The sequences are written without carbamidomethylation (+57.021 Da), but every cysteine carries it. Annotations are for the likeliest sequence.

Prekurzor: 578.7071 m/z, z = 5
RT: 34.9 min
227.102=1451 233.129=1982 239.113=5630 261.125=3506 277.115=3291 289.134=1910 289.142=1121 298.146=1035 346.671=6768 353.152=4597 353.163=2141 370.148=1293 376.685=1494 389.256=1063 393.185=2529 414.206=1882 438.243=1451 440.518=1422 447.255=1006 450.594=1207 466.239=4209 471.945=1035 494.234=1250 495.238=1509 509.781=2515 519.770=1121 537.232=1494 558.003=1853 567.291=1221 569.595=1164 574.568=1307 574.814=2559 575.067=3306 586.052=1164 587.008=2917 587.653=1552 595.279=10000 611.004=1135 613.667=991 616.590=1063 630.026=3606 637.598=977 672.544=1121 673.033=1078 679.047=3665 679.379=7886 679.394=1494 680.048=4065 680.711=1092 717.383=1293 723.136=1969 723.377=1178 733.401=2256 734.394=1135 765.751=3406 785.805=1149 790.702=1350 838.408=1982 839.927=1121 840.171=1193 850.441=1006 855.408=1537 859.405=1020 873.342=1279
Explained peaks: {"558.003": "y13+++", "587.008": "y14+++", "630.026": "y15+++", "679.047": "y16+++", "733.401": "y17+++", "765.751": "y18+++", "239.113": "b2", "353.152": "b3", "466.239": "b4", "595.279": "b5", "298.146": "b5++", "346.671": "b6++", "855.408": "b7", "289.142": "b5-H2O++", "438.243": "a4", "567.291": "a5", "723.136": "prec++++", "494.234": "int. HNLE", "537.232": "int. EPYF", "679.379": "y16+++ M+1"}
Interpretation: THNLEPYFESFINNLRRRVDQLK
Match confidence: very likely, 90%
PTMs: none; Formula: C129H201N39O37; Error: -1.9 ppm; Cleavages seen: 9 of 22; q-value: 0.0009; Source protein: Keratin, type II cytoskeletal 1 (KRT1, P04264); Protein positions: 224-246; Order taken from the database: T1-H2, F11-K23

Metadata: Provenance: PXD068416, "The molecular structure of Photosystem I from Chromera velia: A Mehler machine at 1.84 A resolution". In terms of species, the sample is from Chromera velia. Sample details: extract: in-gel tryptic digest. The digest was prepared with trypsin. Acquisition was done on timsTOF SCP.